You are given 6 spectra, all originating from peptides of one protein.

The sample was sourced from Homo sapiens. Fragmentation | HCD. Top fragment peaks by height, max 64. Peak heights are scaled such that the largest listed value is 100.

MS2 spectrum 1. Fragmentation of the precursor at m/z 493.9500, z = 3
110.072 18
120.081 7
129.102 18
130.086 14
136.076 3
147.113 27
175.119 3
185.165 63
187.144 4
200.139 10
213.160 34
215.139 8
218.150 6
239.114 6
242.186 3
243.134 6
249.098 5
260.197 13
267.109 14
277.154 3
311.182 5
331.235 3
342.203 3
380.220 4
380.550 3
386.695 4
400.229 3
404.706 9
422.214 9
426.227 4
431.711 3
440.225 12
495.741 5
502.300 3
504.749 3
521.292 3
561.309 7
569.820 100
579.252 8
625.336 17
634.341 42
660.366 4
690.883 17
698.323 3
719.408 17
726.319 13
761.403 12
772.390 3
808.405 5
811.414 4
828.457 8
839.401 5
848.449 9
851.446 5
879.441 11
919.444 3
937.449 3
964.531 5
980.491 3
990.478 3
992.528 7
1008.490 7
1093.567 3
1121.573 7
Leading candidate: VLEPGRPASAGNALK
Confidence: 90%
Fragment annotation:
m/z 569.820: y12^2+
m/z 185.165: a2
m/z 634.341: y13^2+
m/z 213.160: b2
m/z 147.113: y1
m/z 129.102: y1-H2O
m/z 625.336: y13-H2O^2+
m/z 690.883: y14^2+
m/z 130.086: y1-NH3
m/z 260.197: y2
m/z 440.225: int EPGR
m/z 828.457: y9
m/z 215.139: int LE-CO
m/z 561.309: y12-NH3^2+
m/z 243.134: int LE
m/z 311.182: int PGR
m/z 660.366: y7
m/z 502.300: y5
m/z 521.292: y11^2+
m/z 242.186: y2-H2O
m/z 331.235: y3
m/z 342.203: b3

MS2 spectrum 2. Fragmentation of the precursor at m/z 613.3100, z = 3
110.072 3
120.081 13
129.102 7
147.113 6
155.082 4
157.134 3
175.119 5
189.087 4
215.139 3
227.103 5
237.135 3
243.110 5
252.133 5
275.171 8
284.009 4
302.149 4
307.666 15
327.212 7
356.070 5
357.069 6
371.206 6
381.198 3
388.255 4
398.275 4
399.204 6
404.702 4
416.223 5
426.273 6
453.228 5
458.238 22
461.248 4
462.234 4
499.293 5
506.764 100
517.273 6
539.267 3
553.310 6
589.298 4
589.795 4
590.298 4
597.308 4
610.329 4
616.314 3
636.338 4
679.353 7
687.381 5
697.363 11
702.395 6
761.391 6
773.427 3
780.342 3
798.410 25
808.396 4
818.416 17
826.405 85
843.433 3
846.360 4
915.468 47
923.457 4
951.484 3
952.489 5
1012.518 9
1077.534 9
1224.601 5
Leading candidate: AVRPEGSEPPGFPTSGPR
Confidence: 99%
Fragment annotation:
m/z 506.764: y10^2+
m/z 826.405: b8
m/z 915.468: y9
m/z 798.410: a8
m/z 458.238: y9^2+
m/z 818.416: y8
m/z 307.666: y6^2+
m/z 120.081: F immonium
m/z 697.363: b7
m/z 1012.518: y10
m/z 1077.534: b11
m/z 327.212: b3
m/z 679.353: b7-H2O
m/z 517.273: y5
m/z 761.391: y7
m/z 553.310: b5
m/z 399.204: y4-NH3
m/z 252.133: int PPG
m/z 416.223: y4
m/z 227.103: int PE
m/z 453.228: b9-H2O^2+
m/z 175.119: y1
m/z 1224.601: b12
m/z 155.082: int PG
m/z 923.457: b9
m/z 610.329: b6
m/z 462.234: b9^2+
m/z 808.396: b8-H2O
m/z 189.087: int TS
m/z 404.702: b8-H2O^2+
m/z 302.149: int PGF
m/z 381.198: y7^2+
m/z 539.267: b11^2+

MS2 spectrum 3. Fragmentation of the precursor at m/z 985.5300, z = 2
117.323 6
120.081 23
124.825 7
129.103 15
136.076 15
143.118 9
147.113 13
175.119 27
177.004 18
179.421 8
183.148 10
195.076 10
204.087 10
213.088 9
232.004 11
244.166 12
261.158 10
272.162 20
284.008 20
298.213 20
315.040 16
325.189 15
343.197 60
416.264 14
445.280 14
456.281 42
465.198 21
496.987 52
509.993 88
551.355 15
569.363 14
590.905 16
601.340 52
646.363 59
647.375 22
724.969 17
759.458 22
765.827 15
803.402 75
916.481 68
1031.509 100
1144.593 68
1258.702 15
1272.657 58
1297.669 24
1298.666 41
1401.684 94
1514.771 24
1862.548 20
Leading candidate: TGLALLEQLDLSDNAQLR
Confidence: 99%
Fragment annotation:
m/z 1031.509: y9
m/z 1401.684: y12
m/z 803.402: y7
m/z 1144.593: y10
m/z 916.481: y8
m/z 343.197: b4
m/z 1272.657: y11
m/z 601.340: y5
m/z 456.281: b5
m/z 175.119: y1
m/z 1514.771: y13
m/z 272.162: b3
m/z 298.213: int LAL
m/z 325.189: b4-H2O
m/z 551.355: b6-H2O
m/z 569.363: b6
m/z 416.264: y3
m/z 244.166: a3

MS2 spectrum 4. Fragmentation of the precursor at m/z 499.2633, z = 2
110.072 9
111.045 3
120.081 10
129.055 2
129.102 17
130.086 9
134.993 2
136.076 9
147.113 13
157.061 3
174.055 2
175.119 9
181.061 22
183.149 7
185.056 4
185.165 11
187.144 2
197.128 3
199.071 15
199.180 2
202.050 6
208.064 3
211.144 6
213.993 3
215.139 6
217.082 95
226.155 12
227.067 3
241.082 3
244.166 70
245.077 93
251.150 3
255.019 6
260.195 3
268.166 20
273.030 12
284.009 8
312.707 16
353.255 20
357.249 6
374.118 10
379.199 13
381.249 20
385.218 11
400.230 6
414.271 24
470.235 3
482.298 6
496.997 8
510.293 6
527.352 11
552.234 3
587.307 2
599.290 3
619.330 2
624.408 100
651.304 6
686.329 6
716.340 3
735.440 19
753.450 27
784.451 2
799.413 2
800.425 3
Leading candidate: DEEPLGLPK
Confidence: 99%
Fragment annotation:
m/z 624.408: y6
m/z 217.082: a2
m/z 245.077: b2
m/z 244.166: y2
m/z 753.450: y7
m/z 414.271: y4
m/z 381.249: int PLGL
m/z 268.166: int PLG
m/z 735.440: y7-H2O
m/z 129.102: y1-H2O
m/z 312.707: y6^2+
m/z 147.113: y1
m/z 226.155: y2-H2O
m/z 527.352: y5
m/z 374.118: b3
m/z 130.086: y1-NH3
m/z 183.149: int PL-CO
m/z 211.144: int PL
m/z 357.249: y3
m/z 227.067: b2-H2O

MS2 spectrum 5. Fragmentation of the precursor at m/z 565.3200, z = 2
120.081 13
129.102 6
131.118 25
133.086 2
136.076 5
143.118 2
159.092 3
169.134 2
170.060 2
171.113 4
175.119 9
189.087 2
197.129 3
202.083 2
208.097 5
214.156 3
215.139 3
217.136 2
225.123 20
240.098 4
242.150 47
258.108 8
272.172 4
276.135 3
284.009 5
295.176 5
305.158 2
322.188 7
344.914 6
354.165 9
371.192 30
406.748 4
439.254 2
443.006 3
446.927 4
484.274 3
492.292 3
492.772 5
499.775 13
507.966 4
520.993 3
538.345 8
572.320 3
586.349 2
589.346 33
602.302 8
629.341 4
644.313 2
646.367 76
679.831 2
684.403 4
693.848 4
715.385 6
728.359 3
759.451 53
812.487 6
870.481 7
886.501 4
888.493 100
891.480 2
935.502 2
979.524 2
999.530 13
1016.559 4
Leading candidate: LQELGPGLFR
Confidence: 99%
Fragment annotation:
m/z 888.493: y8
m/z 646.367: y6
m/z 759.451: y7
m/z 242.150: b2
m/z 589.346: y5
m/z 371.192: b3
m/z 225.123: b2-NH3
m/z 120.081: F immonium
m/z 499.775: y9-H2O^2+
m/z 999.530: y9-NH3
m/z 354.165: b3-NH3
m/z 175.119: y1
m/z 258.108: int QE
m/z 870.481: y8-H2O
m/z 322.188: y2
m/z 295.176: y5^2+
m/z 171.113: int LG
m/z 1016.559: y9
m/z 629.341: y6-NH3
m/z 240.098: int QE-H2O
m/z 214.156: a2
m/z 572.320: y5-NH3
m/z 492.292: y4
m/z 484.274: b4
m/z 143.118: int LG-CO
m/z 305.158: y2-NH3

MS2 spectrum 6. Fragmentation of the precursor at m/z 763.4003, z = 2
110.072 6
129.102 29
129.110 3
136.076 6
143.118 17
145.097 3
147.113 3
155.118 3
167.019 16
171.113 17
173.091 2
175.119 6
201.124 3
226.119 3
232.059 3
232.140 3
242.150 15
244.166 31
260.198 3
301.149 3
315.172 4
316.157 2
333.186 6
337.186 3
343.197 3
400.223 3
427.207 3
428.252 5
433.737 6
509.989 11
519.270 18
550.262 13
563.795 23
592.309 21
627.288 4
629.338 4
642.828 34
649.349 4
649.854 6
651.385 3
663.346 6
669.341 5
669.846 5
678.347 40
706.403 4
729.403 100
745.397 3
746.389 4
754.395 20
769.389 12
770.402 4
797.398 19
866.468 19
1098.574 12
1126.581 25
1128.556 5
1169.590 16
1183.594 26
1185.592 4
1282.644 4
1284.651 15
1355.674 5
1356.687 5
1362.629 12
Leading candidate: AVATGPYHPIWTGR
Confidence: 99%
Fragment annotation:
m/z 729.403: y6
m/z 678.347: y12^2+
m/z 642.828: y11^2+
m/z 1183.594: y10
m/z 1126.581: y9
m/z 563.795: y9^2+
m/z 592.309: y10^2+
m/z 754.395: precursor-H2O^2+
m/z 866.468: y7
m/z 797.398: b8
m/z 519.270: y4
m/z 171.113: b2
m/z 143.118: a2
m/z 1284.651: y11
m/z 242.150: b3
m/z 333.186: y3
m/z 433.737: y7^2+
m/z 175.119: y1
m/z 136.076: Y immonium
m/z 110.072: H immonium
m/z 669.846: y12-H2O^2+ isotope
m/z 1356.687: y12 isotope
m/z 1355.674: y12
m/z 669.341: y12-H2O^2+
m/z 400.223: b5
m/z 232.140: y2
m/z 343.197: b4
m/z 145.097: int AT-CO
m/z 173.091: int AT
m/z 316.157: y3-NH3

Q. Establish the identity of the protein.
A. Reticulon-4 receptor (RTN4R, Q9BZR6).

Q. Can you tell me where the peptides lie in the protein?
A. TGLALLEQLDLSDNAQLR (102-119), LQELGPGLFR (142-151), AVATGPYHPIWTGR (310-323), DEEPLGLPK (326-334), VLEPGRPASAGNALK (346-360), AVRPEGSEPPGFPTSGPR (397-414).

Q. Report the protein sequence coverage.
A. Of the 473 residues in the protein, the peptides cover 84, or 18%.